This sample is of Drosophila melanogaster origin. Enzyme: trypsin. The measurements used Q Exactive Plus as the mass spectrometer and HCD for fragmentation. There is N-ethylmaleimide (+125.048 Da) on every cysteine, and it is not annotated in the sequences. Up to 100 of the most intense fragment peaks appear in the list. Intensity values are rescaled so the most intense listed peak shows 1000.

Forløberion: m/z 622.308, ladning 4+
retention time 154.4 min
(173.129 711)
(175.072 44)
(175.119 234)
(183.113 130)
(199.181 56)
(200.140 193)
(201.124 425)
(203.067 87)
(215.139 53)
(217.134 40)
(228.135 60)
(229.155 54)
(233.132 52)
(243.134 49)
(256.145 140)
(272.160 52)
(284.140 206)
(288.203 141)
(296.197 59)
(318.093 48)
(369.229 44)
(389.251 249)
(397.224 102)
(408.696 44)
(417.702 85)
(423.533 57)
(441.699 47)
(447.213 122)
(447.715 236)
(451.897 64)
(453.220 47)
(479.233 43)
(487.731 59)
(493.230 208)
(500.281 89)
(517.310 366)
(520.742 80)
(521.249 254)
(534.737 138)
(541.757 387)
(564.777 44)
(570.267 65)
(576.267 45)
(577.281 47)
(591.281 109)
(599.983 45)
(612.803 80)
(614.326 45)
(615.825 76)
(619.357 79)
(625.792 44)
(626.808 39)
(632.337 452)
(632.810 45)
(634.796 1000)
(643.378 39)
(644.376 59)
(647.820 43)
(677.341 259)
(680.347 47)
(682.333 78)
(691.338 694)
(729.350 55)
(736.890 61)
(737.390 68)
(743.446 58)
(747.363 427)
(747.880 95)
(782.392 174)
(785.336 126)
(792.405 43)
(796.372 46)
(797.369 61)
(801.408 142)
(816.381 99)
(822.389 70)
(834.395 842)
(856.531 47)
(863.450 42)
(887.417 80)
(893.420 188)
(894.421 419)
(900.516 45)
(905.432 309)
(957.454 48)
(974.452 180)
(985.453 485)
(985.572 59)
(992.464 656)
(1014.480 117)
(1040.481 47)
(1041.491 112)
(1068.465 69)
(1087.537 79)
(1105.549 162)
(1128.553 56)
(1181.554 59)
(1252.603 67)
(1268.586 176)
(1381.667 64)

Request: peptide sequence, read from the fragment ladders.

Neutral precursor mass: 2485.203 Da, from m/z 622.308 at charge 4+.

We read the y series from the C-terminus, starting from water plus a proton (19.018):
y1 175.119: +156.101 = R
y2 288.203: +113.084 = L/I
y3 389.251: +101.048 = T
y4 517.310: +128.059 = Q
y5 632.337: +115.027 = D
y6 747.363: +115.026 = D
y7 834.395: +87.032 = S
y8 905.432: +71.037 = A
y9 992.464: +87.032 = S
y10 1105.549: +113.085 = L/I
Subtract the last y ion from the whole peptide (MH+): 1380.66 = a stretch of undetermined residues

b ladder from the N-terminus, baseline proton = 1.007:
b2 201.124: +200.117 = a gap consistent with L/I + S, or T + V
b3 272.160: +71.036 = A
b 822.389: +550.229 = a stretch of undetermined residues
b 985.453: +163.064 = Y
b 1268.586: +283.133 = a gap consistent with P + W
b 1381.667: +113.081 = L/I

What the steps support is [200.117]A[550.229]Y[283.133]LLSASDDQTLR; they leave the rest open. L is written for L/I.

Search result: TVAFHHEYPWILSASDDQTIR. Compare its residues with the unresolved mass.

- TV: calculated 200.116, observed 200.117
- FHHE: calculated 550.229, observed 550.229
- PW: calculated 283.132, observed 283.133
Total: 2485.203 Da calculated, 2485.203 Da from the precursor.

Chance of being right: 99%
Fragment matches:
173.13: a2
175.07: int(SD-CO)
175.12: y1
183.11: b2-H2O
201.12: b2
203.07: int(SD)
215.14: int(TI)
256.15: int(PW-CO)
272.16: b3
284.14: int(PW)
288.20: y2
318.09: int(SDD)
389.25: y3
397.22: int(PWI)
408.70: y7-H2O++
417.70: y7++
423.53: b10+++
453.22: y8++
487.73: y9-H2O++
493.23: b8++
500.28: y4-NH3
517.31: y4
541.76: b9++
614.33: y5-H2O
625.79: b10-H2O++
632.34: y5
634.80: b10++
682.33: b11-H2O++
691.34: b11++
729.35: y6-H2O
747.36: y6
747.88: b12++
782.39: b13-H2O++
816.38: y7-H2O
822.39: b7
834.40: y7
887.42: y8-H2O
905.43: y8
957.45: y16-NH3++
974.45: y9-H2O
985.45: b8
992.46: y9
1040.48: b18-H2O++
1087.54: y10-H2O
1105.55: y10
1268.59: b10
1381.67: b11